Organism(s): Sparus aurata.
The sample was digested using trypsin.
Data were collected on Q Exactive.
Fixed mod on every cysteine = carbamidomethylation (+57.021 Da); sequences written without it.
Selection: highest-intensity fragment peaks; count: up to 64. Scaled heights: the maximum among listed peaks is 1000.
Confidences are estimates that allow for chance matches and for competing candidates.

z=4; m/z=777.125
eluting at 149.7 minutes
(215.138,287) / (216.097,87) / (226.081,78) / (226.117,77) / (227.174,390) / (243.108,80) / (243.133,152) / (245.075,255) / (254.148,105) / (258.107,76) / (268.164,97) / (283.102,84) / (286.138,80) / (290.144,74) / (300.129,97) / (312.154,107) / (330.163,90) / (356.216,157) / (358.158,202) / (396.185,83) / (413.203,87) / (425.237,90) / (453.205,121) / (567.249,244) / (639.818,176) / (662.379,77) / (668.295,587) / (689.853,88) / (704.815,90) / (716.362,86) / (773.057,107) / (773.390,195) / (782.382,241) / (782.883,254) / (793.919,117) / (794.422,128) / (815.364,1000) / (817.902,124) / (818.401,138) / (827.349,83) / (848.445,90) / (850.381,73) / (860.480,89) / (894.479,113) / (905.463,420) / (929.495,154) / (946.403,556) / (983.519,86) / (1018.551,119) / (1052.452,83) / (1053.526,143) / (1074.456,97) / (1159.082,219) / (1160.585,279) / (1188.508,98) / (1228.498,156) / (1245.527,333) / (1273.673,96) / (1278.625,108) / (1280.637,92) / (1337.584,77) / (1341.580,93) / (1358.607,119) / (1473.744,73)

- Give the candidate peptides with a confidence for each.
  LLEMNLMHAPQVADAILGNQMFTNYDR
Confidence in the match: good, 90%

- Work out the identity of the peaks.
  [(215.138, "internal LE-CO"), (216.097, "internal TN"), (226.117, "internal PQ"), (227.174, "b2"), (243.108, "internal NQ"), (243.133, "internal LE"), (258.107, "internal ADA"), (286.138, "internal VAD"), (290.144, "y2"), (300.129, "internal GNQ"), (356.216, "b3"), (453.205, "y3"), (567.249, "y4"), (639.818, "b11++"), (668.295, "y5"), (716.362, "b13-NH3++"), (782.382, "b14++"), (782.883, "b14++ isotope"), (815.364, "y6"), (817.902, "b15++"), (818.401, "b15++ isotope"), (946.403, "y7"), (1053.526, "b9"), (1074.456, "y8"), (1188.508, "y9"), (1228.498, "y10-NH3"), (1245.527, "y10"), (1278.625, "b11"), (1341.580, "y11-NH3"), (1358.607, "y11")]

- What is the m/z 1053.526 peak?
  m/z 1053.526 is assigned as b9, that is, the first 9 residues (LLEMNLMHA), charge 1+.

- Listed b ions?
  b2, b3, b9, b11, b14 and b15.

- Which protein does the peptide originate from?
  Clathrin heavy chain (cltca, A0A671V0B5), residues 585 to 611.

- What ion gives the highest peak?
  m/z 815.364 = y6; the last 6 residues (FTNYDR), charge 1+.